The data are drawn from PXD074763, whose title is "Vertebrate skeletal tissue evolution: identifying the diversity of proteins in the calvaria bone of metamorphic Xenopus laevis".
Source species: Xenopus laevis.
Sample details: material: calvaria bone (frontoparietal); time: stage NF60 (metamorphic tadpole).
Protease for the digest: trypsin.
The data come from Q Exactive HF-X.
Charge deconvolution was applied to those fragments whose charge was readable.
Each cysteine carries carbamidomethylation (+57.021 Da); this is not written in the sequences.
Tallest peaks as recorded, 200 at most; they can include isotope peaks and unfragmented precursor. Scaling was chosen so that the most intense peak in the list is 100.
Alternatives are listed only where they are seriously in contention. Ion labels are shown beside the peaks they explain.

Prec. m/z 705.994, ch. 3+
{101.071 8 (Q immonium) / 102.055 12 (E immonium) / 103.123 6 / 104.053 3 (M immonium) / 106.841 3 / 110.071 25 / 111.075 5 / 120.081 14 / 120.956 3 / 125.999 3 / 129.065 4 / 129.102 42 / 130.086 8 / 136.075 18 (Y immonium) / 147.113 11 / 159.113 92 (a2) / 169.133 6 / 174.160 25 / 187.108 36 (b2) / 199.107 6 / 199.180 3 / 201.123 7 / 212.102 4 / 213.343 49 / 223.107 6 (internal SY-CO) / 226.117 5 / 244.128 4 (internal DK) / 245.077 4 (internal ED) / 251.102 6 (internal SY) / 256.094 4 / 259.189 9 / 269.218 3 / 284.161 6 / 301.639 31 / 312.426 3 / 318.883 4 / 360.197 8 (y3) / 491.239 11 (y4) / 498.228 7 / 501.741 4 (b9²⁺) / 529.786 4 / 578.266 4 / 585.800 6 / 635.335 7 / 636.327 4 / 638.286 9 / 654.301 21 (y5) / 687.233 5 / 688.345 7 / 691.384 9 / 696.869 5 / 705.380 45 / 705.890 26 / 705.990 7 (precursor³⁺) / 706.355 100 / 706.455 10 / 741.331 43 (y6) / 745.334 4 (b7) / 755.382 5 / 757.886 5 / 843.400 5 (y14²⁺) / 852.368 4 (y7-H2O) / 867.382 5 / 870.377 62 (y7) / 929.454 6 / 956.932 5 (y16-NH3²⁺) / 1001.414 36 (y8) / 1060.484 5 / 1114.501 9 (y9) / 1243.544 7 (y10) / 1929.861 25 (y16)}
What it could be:
1) SVEDKGEKELMESYMQGR [0.99]
Modified residues: none
Elemental formula: C87H142N24O33S2
Calculated mass: 2114.9613 Da